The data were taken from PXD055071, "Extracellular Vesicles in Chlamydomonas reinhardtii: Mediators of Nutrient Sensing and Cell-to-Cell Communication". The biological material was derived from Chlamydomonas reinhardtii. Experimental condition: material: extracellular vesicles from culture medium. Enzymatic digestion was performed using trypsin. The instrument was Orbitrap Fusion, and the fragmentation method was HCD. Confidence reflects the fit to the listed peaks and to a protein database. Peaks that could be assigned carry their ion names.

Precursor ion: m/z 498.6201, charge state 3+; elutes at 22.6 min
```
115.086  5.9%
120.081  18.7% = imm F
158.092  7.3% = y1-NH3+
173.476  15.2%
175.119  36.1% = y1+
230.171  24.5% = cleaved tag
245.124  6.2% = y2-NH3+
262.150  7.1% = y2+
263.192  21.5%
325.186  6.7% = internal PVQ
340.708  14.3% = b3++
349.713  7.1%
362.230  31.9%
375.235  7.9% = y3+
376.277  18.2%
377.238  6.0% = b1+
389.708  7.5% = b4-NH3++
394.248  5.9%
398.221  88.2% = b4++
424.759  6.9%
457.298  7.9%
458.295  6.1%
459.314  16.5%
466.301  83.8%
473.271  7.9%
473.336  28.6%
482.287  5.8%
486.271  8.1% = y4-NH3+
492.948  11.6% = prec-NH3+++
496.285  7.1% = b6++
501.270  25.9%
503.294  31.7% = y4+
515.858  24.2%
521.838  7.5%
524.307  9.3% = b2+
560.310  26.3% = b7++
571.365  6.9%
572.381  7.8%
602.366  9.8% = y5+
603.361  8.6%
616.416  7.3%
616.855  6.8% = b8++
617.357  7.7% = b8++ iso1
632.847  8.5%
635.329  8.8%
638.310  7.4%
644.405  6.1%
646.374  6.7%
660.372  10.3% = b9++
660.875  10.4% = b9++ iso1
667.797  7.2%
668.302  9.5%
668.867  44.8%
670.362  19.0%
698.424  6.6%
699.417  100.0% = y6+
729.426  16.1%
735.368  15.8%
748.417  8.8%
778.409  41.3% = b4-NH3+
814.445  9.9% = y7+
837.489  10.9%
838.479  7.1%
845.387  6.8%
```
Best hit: [TMT6plex]-FFRDPVQISR (99%)
Calculated monoisotopic mass: 1492.8353 Da
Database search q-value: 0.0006
Protein match: Uncharacterized protein (CHLRE_02g077850v5, A0A2K3E0A7)
Protein's organism: Chlamydomonas reinhardtii
Neutral mass: 1492.838 Da
Peptide ends: one end was not made by the enzyme
Stretches of unproven order: none